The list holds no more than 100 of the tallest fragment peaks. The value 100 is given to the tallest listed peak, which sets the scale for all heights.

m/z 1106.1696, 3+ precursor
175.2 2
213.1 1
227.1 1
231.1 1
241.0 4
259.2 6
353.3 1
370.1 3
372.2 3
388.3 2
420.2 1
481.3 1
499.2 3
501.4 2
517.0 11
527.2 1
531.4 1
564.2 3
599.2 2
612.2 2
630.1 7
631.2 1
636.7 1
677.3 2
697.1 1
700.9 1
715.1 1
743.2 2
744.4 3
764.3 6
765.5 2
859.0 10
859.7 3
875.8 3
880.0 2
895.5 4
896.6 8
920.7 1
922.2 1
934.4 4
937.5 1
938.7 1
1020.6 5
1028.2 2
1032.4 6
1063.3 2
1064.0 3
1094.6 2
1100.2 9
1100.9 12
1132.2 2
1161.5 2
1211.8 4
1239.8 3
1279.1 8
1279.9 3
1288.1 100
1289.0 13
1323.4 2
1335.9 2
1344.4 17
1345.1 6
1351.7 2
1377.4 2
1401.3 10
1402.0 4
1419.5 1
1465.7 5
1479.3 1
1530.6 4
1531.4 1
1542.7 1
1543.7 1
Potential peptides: {"EEEELLPESERPEMLSEQEHMSISGSSAR": "very strong"}
Mods: none; Molecular formula: C135H218N38O55S2; Calculated mass: 3315.4871 Da; Mass error: -0.0 ppm; Intensity explained: 31%; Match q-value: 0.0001; Neutral mass: 3315.487 Da; Residues the ladder does not order: P7-Q18, S22-I23, S24-R29
Peak annotations:
241.0	b2-H2O
370.1	b3-H2O
499.2	b4-H2O
517.0	b4
564.2	y6
612.2	b5-H2O
630.1	b5
631.2	b5 13C
743.2	b6
744.4	y14-H2O²⁺
764.3	y8
765.5	y8 13C
859.0	y23³⁺
895.5	y9
896.6	y24³⁺
1032.4	y10
1100.2	precursor-H2O³⁺
1161.5	y11
1211.8	b20²⁺
1344.4	y24²⁺

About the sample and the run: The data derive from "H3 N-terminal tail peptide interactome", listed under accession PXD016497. The sample was taken from Xenopus laevis. Recorded for this sample: material: egg extract; extract: biotinylated H3.3 N-terminal tail peptide pull-down, streptavidin beads. Proteolysis: trypsin. Instrument: Orbitrap Fusion; fragmentation: HCD. Fragment masses are of low resolution, good to about 0.5 m/z.